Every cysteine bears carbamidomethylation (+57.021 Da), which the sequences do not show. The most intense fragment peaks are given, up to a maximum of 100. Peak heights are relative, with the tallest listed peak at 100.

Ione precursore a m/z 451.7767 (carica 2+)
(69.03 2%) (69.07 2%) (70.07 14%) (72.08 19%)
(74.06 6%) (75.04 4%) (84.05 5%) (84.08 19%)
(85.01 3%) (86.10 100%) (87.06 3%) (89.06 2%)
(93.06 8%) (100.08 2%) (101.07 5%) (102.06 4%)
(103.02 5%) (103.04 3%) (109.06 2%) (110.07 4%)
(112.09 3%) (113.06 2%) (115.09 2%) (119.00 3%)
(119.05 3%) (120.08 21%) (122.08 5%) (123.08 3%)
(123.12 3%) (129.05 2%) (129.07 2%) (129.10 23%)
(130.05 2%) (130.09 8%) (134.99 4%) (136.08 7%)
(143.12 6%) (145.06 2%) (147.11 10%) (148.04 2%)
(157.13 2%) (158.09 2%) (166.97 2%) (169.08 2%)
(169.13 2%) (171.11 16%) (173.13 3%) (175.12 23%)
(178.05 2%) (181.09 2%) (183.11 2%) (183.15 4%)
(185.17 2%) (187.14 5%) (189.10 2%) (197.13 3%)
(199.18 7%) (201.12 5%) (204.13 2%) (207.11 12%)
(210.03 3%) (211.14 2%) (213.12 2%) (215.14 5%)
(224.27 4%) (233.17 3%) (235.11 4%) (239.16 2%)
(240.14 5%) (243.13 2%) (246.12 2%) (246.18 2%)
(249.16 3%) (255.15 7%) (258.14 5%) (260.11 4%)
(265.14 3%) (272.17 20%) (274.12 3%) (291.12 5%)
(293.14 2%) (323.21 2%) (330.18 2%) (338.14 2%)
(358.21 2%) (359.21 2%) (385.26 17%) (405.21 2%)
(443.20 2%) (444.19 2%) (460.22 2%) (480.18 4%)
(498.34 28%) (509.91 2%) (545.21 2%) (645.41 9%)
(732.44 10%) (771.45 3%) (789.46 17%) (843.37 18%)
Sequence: LGSFLIPR [firm]
PTMs: none
Chemical formula: C43H71N11O10
Share of listed intensity explained: 52%
Measured neutral mass: 901.539 Da
Fragment ions: 86.10 [immonium L/I], 498.34 [y(4)], 175.12 [y(1)], 120.08 [immonium F], 272.17 [y(2)], 789.46 [y(7)], 385.26 [y(3)], 171.11 [b(2)], 70.07 [immonium P], 207.11 [internal-SF-CO], 732.44 [y(6)], 645.41 [y(5)], 255.15 [y(2)-NH3], 143.12 [a(2)], 240.14 [b(3)-H2O], 258.14 [b(3)], 183.15 [internal-IP-CO], 235.11 [internal-SF], 112.09 [immonium R-NH3], 771.45 [y(7)-H2O], 145.06 [internal-GS], 158.09 [y(1)-NH3], 405.21 [b(4)], 211.14 [internal-IP], 358.21 [y(6)-NH3++], 323.21 [y(5)++]

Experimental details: Species in the dataset: Chlamydomonas reinhardtii and Saccharomyces cerevisiae. Recorded for this sample: material: cell lysate; medium: full medium with 2% glucose; extract: GFP-Trap co-immunoprecipitation, on-bead tryptic digest. Digestion of the proteins employed trypsin. The mass spectrometer was Q Exactive HF. Where isotope peaks gave a fragment's charge, it was converted to its singly charged m/z.